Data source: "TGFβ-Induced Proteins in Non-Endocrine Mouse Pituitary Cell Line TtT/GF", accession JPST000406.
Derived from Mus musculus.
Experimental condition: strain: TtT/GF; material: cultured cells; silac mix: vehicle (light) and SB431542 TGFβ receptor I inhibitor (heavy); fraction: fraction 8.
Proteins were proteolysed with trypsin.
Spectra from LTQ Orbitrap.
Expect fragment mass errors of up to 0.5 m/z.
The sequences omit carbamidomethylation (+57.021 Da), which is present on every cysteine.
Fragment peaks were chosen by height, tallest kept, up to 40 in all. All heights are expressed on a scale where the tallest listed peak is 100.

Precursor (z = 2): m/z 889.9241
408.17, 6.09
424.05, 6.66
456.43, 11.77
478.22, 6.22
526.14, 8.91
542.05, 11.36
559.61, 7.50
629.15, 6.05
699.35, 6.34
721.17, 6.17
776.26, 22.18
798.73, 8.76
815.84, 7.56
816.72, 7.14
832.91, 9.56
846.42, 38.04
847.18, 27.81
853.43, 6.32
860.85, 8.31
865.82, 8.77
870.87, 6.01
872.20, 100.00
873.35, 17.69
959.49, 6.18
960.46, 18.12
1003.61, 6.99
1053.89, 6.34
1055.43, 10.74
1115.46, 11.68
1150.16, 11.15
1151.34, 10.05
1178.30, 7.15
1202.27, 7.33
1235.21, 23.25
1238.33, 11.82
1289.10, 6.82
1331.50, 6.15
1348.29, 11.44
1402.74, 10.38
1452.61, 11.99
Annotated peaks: y5 at 542.05, y6 +S at 629.15, y7 +F at 776.26, y9 +AL at 960.46, y11 +CD at 1235.21, y12 +L at 1348.29, y16++ at 846.42, b11 at 1150.16, b14 +SSQ at 1452.61, y12-NH3 at 1331.50, b6-H2O at 526.14, b9-H2O or y8-NH3 at 872.20, b11 isotope at 1151.34
Putative peptide: SGQSALCDALFSSQSSK[+6.0201], 99%
PTMs: a heavy SILAC label on K17
Formula: C66[13C]6H117N21O29S
Calculated monoisotopic mass: 1777.8248 Da
Matched intensity: 53%
Bonds covered: 8 of 16
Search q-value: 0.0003
Source protein: E3 SUMO-protein ligase RanBP2 (Ranbp2, Q9ERU9)
Residues: 380-396
Species: Mus musculus